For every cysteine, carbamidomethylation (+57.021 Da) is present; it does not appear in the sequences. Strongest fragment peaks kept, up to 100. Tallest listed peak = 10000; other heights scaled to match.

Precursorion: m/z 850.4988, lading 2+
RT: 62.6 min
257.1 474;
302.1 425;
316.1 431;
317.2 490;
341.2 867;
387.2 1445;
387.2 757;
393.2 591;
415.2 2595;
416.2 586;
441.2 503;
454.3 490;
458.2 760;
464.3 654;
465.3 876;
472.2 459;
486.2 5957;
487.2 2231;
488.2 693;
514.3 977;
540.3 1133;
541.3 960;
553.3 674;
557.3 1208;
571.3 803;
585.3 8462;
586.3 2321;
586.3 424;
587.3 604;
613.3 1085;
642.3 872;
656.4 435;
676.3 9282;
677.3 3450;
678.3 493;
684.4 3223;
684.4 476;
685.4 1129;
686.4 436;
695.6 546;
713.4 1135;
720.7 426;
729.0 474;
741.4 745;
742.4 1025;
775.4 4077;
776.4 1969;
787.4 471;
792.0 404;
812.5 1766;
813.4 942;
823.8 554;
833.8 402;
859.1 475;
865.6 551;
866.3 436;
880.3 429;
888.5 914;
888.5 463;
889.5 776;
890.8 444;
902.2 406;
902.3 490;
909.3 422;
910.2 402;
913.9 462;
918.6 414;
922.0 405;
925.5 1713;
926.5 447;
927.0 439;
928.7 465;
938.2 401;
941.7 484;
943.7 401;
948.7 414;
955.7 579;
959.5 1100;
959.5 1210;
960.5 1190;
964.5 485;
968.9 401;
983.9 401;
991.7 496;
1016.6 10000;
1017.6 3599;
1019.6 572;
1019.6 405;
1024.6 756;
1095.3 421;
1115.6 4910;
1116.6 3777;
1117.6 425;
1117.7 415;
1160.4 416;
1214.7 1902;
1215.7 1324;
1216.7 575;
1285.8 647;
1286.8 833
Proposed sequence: VAMLAVVGALVPDFLGK
Probability: 99%
Modifications: none | Share of listed intensity explained: 69% | Bond coverage: 11 of 16 | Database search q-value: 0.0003 | Protein: Chloroplast light-harvesting complex I protein Lhca3 (A4QPI1) | Location: 133-149
Ions assigned: 1016.6 -> y10 | 676.3 -> y6 | 585.3 -> b6 | 486.2 -> b5 | 1115.6 -> y11 | 775.4 -> y7 | 1116.6 -> y11 13C | 1017.6 -> y10 13C | 677.3 -> y6 13C | 684.4 -> b7 | 415.2 -> b4 | 586.3 -> b6 13C | 487.2 -> b5 13C | 776.4 -> y7 13C | 1214.7 -> y12 | 812.5 -> b9 | 925.5 -> b10 | 387.2 -> a4 | 1215.7 -> y12 13C | 959.5 -> y9 | 557.3 -> a6 | 713.4 -> a8 | 813.4 -> b9 13C | 888.5 -> y8 | 458.2 -> a5 | 1024.6 -> b11 | 741.4 -> b8 | 464.3 -> y4 | 1285.8 -> y13 | 416.2 -> b4 13C | 317.2 -> y3 | 926.5 -> b10 13C | 656.4 -> a7 | 302.1 -> b3

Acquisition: The sample was prepared from Euglena gracilis. Conditions of this sample: strain: NIES-48; material: cells; treatment: anaerobic (sealed, dark, no shaking, 2 days); medium: nitrogen-free modified Cramer-Myers medium pH 3.5; extract: K-epsilon-GG ubiquitin remnant peptide enrichment; method: timsTOF HT, 60 min gradient, DDA. enzyme=trypsin. Expect fragment mass errors of up to 0.5 m/z.